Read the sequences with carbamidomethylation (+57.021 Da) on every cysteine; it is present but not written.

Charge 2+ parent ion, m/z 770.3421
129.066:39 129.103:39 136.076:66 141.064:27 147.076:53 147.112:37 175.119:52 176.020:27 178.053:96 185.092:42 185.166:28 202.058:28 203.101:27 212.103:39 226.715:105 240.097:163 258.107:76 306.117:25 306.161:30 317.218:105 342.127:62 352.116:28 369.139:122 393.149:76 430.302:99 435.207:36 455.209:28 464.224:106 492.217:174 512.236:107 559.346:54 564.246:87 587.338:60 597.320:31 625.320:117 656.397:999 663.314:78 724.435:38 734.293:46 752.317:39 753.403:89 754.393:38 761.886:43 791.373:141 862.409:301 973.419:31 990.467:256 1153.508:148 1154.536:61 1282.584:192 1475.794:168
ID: EQEYQAQVEEMR - 99%
Molecular formula: C63H98N18O25S; Monoisotopic mass: 1538.6671 Da; Precursor error: +1.6 ppm; Intensity explained: 32%; Protein match: Citron Rho-interacting kinase (CIT, O14578); Residues: 554-565; Observed mass: 1538.670 Da
Marked peaks:
129.066 39 ?
129.103 39 ?
136.076 66 imm(Y)
141.064 27 ?
147.076 53 ?
147.112 37 ?
175.119 52 y1
176.020 27 ?
178.053 96 ?
185.092 42 ?
185.166 28 ?
202.058 28 ?
203.101 27 ?
212.103 39 ?
226.715 105 ?
240.097 163 b2-H2O
258.107 76 b2
306.117 25 ?
306.161 30 y2
317.218 105 ?
342.127 62 ?
352.116 28 ?
369.139 122 b3-H2O
393.149 76 ?
430.302 99 ?
435.207 36 y3
455.209 28 ?
464.224 106 ?
492.217 174 ?
512.236 107 ?
559.346 54 ?
564.246 87 y4
587.338 60 ?
597.320 31 ?
625.320 117 ?
656.397 999 ?
663.314 78 y5
724.435 38 ?
734.293 46 ?
752.317 39 ?
753.403 89 ?
754.393 38 ?
761.886 43 ?
791.373 141 y6
862.409 301 y7
973.419 31 ?
990.467 256 y8
1153.508 148 ?
1154.536 61 ?
1282.584 192 y10
1475.794 168 ?

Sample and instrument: The biological source of the sample is Homo sapiens. Proteins were proteolysed with trypsin. Acquisition was done on Orbitrap Exploris 480. Fragment m/z values are singly charged equivalents where a charge could be assigned, and as recorded otherwise.